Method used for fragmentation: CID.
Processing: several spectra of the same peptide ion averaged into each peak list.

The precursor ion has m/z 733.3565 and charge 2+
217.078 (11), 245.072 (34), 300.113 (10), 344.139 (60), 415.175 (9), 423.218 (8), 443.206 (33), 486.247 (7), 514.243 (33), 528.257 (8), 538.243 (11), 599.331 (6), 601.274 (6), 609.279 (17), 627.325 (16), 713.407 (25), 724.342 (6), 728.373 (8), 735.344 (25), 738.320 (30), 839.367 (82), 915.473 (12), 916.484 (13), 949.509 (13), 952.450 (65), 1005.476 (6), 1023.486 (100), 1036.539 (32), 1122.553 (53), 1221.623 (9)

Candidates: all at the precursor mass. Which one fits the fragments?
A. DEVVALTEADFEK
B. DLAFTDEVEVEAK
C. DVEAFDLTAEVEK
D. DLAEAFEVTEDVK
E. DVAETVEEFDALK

Option: A; peptide: DEVVALTEADFEK. Looking at matched b and y ions, we get 15 for A, 0 for B, 3 for C, 0 for D and 1 for E.

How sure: near certain
Identified fragments: 423.22 [y3 +FEK], 538.24 [y4 +D], 609.28 [y5 +A], 738.32 [y6 +E], 839.37 [y7 +T], 952.45 [y8 +L], 1023.49 [y9 +A], 1122.55 [y10 +V], 1221.62 [y11 +V], 245.07 [b2 +DE], 344.14 [b3 +V], 443.21 [b4 +V], 514.24 [b5 +A], 627.33 [b6 +L], 728.37 [b7 +T], 1005.48 [y9-H2O], 217.08 [a2], 486.25 [a5], 599.33 [a6], 724.34 [precursor-H2O 2+]